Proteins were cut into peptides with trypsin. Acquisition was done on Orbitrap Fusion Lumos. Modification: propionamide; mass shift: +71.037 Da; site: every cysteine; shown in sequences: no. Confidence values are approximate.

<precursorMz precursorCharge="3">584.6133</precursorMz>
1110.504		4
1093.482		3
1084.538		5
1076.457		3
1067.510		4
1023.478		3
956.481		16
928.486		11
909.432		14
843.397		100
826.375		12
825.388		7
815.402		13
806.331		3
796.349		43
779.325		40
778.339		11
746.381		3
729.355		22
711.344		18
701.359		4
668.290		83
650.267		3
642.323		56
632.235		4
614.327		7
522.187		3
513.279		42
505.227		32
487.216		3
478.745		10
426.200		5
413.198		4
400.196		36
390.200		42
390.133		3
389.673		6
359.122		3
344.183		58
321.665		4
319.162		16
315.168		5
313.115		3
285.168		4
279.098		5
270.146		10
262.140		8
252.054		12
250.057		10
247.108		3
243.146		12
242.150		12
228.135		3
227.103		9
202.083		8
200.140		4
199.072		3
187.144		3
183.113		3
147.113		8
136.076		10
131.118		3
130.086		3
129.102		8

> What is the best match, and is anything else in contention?
RQDIESNLQYDAGDK, probability 0.99

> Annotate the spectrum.
y1-H2O 129.102
y1-NH3 130.086
Y immonium 136.076
y1 147.113
internal NL-CO 200.140
internal SN 202.083
internal NL 228.135
internal LQ 242.150
y2 262.140
internal YD 279.098
b2 285.168
internal SNL 315.168
y3 319.162
b5++ 321.665
internal DAGD 359.122
y7-H2O++ 389.673
y4 390.200
b3 400.196
b7-H2O++ 413.198
b8++ 478.745
y5-H2O 487.216
y5 505.227
b4 513.279
a5 614.327
b5 642.323
y6 668.290
a6 701.359
b6-H2O 711.344
b6 729.355
y7-H2O 778.339
y7-NH3 779.325
y7 796.349
a7 815.402
b7-H2O 825.388
b7-NH3 826.375
b7 843.397
y8 909.432
a8 928.486
b8 956.481
y9 1023.478
b9-NH3 1067.510
b9 1084.538
y10-NH3 1093.482
y10 1110.504

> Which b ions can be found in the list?
b2, b3, b4, b5, b6, b7, b8 and b9.